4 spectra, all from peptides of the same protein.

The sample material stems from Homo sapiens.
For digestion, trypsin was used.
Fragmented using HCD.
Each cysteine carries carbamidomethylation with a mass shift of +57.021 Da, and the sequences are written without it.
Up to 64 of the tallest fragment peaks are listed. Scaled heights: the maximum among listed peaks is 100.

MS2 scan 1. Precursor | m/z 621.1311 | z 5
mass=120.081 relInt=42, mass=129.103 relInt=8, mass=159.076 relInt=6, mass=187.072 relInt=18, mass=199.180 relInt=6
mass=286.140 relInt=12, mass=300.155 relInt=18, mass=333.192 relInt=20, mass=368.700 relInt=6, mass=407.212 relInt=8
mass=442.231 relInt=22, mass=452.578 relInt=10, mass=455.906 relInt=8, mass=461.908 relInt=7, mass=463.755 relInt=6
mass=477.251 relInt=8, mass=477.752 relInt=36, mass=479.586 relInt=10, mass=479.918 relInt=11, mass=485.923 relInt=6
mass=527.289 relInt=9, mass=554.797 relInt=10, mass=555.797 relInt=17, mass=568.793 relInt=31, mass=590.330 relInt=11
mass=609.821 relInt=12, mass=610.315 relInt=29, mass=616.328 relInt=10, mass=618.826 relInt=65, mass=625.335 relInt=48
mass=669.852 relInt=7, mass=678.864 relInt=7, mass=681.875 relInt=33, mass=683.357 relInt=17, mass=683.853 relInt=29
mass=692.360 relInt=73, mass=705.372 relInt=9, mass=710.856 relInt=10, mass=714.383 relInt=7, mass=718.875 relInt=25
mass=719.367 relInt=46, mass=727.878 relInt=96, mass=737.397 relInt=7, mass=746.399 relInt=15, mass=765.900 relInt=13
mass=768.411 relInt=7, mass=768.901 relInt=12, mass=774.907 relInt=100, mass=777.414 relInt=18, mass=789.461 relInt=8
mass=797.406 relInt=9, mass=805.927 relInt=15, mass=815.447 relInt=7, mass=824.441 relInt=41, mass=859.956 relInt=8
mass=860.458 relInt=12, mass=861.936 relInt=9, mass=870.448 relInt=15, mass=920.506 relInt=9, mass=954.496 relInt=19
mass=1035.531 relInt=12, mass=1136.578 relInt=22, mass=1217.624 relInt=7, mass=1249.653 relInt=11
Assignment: QSSAKRHLAEQFAVGEIITDMAKKEWK - 99%
Peaks accounted for: {"774.907": "y13++", "727.878": "b13++", "692.360": "b12++", "618.826": "b11++", "625.335": "y10++", "719.367": "b13-NH3++", "120.081": "F immonium", "824.441": "y14++", "681.875": "y11++", "568.793": "y9++", "610.315": "b11-NH3++", "683.853": "b12-NH3++", "718.875": "b13-H2O++", "1136.578": "y9", "442.231": "internal LAEQ", "333.192": "y2", "300.155": "internal GEI", "187.072": "internal GE", "777.414": "b14++", "683.357": "b12-H2O++", "805.927": "b15++", "870.448": "b16++", "746.399": "y12++", "765.900": "y13-H2O++", "860.458": "y15++ isotope", "609.821": "b11-H2O++", "1035.531": "y8", "768.901": "b14-NH3++", "286.140": "internal VGE", "1249.653": "y10", "590.330": "y4", "616.328": "y10-H2O++", "554.797": "b10++", "797.406": "b15-NH3++", "861.936": "b16-NH3++", "920.506": "y7", "129.103": "y1-H2O", "789.461": "y6", "859.956": "y15++", "737.397": "y12-H2O++", "461.908": "b12+++", "768.411": "b14-H2O++", "159.076": "internal SA"}

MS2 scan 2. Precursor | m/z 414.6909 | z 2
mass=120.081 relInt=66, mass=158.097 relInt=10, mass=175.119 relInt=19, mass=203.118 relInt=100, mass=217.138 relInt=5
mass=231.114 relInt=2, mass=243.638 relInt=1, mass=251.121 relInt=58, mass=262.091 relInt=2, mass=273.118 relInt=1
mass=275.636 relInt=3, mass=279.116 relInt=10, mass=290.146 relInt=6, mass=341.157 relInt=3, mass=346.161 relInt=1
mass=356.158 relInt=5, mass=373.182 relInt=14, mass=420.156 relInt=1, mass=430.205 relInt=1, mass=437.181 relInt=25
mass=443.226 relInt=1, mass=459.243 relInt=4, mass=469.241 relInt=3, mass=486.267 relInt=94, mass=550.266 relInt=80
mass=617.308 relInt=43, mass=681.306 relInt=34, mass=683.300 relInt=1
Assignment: FMIM(ox)DR - 99%
Peaks accounted for: {"486.267": "y4-CH4SO", "550.266": "y4", "120.081": "F immonium", "251.121": "a2", "617.308": "y5-CH4SO", "681.306": "y5", "437.181": "y3", "175.119": "y1", "373.182": "y3-CH4SO", "279.116": "b2", "290.146": "y2", "275.636": "y4++", "341.157": "y5++", "420.156": "y3-NH3", "273.118": "y2-NH3", "243.638": "y4-CH4SO++"}

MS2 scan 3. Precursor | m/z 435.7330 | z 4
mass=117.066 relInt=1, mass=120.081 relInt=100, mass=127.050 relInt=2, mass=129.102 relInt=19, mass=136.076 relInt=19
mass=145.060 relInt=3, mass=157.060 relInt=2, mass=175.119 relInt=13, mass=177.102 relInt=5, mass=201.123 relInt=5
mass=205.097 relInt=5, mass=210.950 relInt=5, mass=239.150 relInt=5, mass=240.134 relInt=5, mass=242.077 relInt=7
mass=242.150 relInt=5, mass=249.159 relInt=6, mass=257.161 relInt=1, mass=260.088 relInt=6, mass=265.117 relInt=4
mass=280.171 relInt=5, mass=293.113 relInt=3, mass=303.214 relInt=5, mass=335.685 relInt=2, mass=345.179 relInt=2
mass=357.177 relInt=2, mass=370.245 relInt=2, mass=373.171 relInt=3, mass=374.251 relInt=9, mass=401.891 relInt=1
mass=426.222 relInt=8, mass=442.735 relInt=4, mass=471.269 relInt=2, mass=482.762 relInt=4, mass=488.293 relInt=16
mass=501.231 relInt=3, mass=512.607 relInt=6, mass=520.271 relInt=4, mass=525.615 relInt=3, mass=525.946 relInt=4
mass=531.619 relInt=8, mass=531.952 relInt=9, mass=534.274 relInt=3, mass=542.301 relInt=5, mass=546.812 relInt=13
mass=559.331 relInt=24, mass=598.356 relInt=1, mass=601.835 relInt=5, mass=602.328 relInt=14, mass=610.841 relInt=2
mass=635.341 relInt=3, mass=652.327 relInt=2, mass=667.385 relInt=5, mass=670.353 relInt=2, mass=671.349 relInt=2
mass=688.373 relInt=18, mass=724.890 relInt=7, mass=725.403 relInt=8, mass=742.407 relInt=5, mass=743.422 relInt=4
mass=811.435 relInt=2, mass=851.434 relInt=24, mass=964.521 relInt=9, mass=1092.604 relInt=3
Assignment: FGSDLQKIYEANAKR - 99%
Peaks accounted for: {"120.081": "F immonium", "851.434": "y7", "559.331": "y5", "136.076": "Y immonium", "688.373": "y6", "488.293": "y4", "602.328": "y10-NH3++", "175.119": "y1", "546.812": "y9++", "374.251": "y3", "531.952": "y14+++ isotope", "964.521": "y8", "426.222": "y7++", "531.619": "y14+++", "242.077": "internal GSD-H2O", "724.890": "y12++", "260.088": "internal GSD", "512.607": "y13+++", "542.301": "y5-NH3", "280.171": "y5++", "667.385": "y11++", "205.097": "b2", "601.835": "y10-H2O++", "242.150": "internal LQ", "177.102": "a2", "303.214": "y2", "265.117": "internal YE-CO", "482.762": "y8++", "373.171": "internal GSDL", "145.060": "internal GS", "293.113": "internal YE", "471.269": "y4-NH3", "370.245": "internal LQK", "357.177": "internal DLQ", "335.685": "y6-H2O++", "671.349": "y6-NH3", "127.050": "internal GS-H2O", "610.841": "y10++", "117.066": "internal GS-CO", "257.161": "internal QK"}

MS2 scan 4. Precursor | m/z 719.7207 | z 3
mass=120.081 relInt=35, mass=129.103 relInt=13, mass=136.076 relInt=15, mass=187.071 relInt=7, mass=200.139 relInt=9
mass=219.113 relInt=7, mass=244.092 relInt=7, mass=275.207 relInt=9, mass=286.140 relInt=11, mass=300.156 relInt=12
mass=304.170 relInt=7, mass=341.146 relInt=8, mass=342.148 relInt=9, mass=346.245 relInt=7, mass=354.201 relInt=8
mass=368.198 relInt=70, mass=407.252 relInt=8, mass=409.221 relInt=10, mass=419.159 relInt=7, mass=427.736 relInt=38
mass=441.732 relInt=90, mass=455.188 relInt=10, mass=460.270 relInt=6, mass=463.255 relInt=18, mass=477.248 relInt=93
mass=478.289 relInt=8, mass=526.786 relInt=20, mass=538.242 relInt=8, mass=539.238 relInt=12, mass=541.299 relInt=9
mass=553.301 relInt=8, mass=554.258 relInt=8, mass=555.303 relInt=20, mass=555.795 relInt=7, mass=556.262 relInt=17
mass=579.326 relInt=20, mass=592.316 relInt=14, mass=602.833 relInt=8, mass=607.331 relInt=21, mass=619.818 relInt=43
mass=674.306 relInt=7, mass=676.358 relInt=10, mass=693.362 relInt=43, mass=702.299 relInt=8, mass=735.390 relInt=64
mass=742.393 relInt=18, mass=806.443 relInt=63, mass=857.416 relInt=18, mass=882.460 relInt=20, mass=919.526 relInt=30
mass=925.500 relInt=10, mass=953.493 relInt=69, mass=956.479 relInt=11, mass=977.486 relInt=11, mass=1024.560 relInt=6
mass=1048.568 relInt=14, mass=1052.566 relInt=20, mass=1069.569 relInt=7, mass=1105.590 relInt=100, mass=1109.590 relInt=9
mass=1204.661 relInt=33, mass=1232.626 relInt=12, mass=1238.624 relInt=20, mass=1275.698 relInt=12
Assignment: RHLAEQFAVGEIITDMAKK - 99%
Peaks accounted for: {"1105.590": "y10", "477.248": "b8++", "441.732": "b7++", "368.198": "b6++", "953.493": "b8", "735.390": "b6", "806.443": "y7", "619.818": "b11++", "693.362": "y6", "120.081": "F immonium", "1204.661": "y11", "919.526": "y8", "607.331": "b5", "1052.566": "b9", "526.786": "b9++", "555.303": "b10++", "882.460": "b7", "1238.624": "b11", "1048.568": "y9", "592.316": "y5", "129.103": "y1-H2O", "1275.698": "y12", "300.156": "internal GEI", "286.140": "internal VGE", "925.500": "a8", "676.358": "b12++", "200.139": "internal AK", "1109.590": "b10", "275.207": "y2", "553.301": "y10++", "478.289": "b4", "602.833": "y11++", "407.252": "b3", "419.159": "internal TDMA", "304.170": "b5++", "346.245": "y3", "187.071": "internal GE", "219.113": "internal FA", "460.270": "y8++"}

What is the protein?
Serine/threonine-protein kinase VRK1 (VRK1, Q99986).

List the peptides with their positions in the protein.
QSSAKRHLAEQFAVGEIITDMAKKEWK (12-38), RHLAEQFAVGEIITDMAKK (17-35), FMIMDR (128-133), FGSDLQKIYEANAKR (134-148).

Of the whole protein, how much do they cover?
Sequence coverage: 48/396 residues, 12%.